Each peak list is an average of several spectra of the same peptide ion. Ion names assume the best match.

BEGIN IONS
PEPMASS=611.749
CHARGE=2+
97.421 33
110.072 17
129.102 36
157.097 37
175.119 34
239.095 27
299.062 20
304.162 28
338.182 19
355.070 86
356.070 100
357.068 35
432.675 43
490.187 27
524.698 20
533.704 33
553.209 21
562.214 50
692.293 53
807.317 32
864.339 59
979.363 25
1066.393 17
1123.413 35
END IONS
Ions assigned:
110.072 Imm-H
129.102 a2
157.097 b2
175.119 y1
338.182 y2
432.675 y7++
490.187 y8++
524.698 b10++
533.704 y9++
553.209 y10-H2O++
562.214 y10++
692.293 y5
807.317 y6
864.339 y7
979.363 y8
1066.393 y9
1123.413 y10
Proposed peptides:
1. VGSDGN(deam)GC(cam)HYR | 99%
Calculated mass: 1221.4833 Da
Cleavages seen: 8 of 10
Source protein: Omega-amidase YafV (yafV, Q47679)
Position in protein: 194-204
Order not fixed by the main ion series: G7-H9

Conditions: The analysed material came from Escherichia coli. Note that fragmentation was by HCD.